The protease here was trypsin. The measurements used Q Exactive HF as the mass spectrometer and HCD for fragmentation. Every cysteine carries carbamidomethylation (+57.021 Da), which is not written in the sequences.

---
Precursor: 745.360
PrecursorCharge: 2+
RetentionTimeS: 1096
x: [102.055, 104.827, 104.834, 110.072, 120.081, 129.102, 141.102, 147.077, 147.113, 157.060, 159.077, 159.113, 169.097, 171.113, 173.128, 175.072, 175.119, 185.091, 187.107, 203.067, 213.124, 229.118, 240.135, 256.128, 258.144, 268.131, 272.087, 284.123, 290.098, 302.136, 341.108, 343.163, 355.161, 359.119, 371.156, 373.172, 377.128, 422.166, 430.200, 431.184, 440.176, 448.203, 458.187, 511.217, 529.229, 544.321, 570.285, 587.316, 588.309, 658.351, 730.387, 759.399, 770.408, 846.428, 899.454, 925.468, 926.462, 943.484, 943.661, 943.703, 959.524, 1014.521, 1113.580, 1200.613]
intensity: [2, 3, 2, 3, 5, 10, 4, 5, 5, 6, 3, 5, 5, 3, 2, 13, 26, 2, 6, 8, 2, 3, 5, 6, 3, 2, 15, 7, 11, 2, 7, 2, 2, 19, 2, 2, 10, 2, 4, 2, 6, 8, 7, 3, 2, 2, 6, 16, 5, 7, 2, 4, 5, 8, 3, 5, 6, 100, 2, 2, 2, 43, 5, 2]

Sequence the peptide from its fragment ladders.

Precursor m/z 745.360 at 2+ works out to 1488.705 Da neutral mass.

y-ion ladder, read starting at the C-terminus, from H2O plus a proton (19.018):
y1 175.119: +156.101 = R
y? 587.316: +412.197 = a gap (residues unknown)
y? 658.351: +71.035 = A
y? 759.399: +101.048 = T
y? 846.428: +87.029 = S
y? 943.484: +97.056 = P
y? 1014.521: +71.037 = A
y? 1113.580: +99.059 = V
y? 1200.613: +87.033 = S
Mass difference, last y ion to MH+: 289.10 = a gap (residues unknown)

The b ions, taken from the N-terminus, build up from a proton (1.007):
b2 175.072: +174.065 = a mass that would fit S + S
b3 290.098: +115.026 = D
b4 377.128: +87.030 = S

Combined: [gap 174.065]DSVAPSTA[gap 412.197]R. These steps give only the mass of each gap.

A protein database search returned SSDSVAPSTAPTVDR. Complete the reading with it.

174.065 Da is SS, whose residues add up to 174.064.
412.197 Da is PTVD, whose residues add up to 412.196.
Its calculated mass is 1488.706 Da, and the precursor gives 1488.705.

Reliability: firm
Ions assigned:
ion	m/z
y9	943.484
y10	1014.521
y1	175.119
b4-H2O	359.119
y5	587.316
b3-H2O	272.087
b2	175.072
b3	290.098
b4	377.128
int SD	203.067
y8	846.428
b5-H2O	458.187
y6	658.351
int DSV-H2O	284.123
y5-NH3	570.285
y9-NH3	926.462
int APS	256.128
int SV	187.107
b2-H2O	157.060
y9-H2O	925.468
int SV-CO	159.113
int AP	169.097
y11	1113.580
a2	147.077
int SVA-H2O	240.135
y7	759.399
int AP-CO	141.102
int SVA	258.144
int VA	171.113
int DSVA	373.172
int PS	185.091
int DSV	302.136
y12	1200.613
b6-H2O	529.229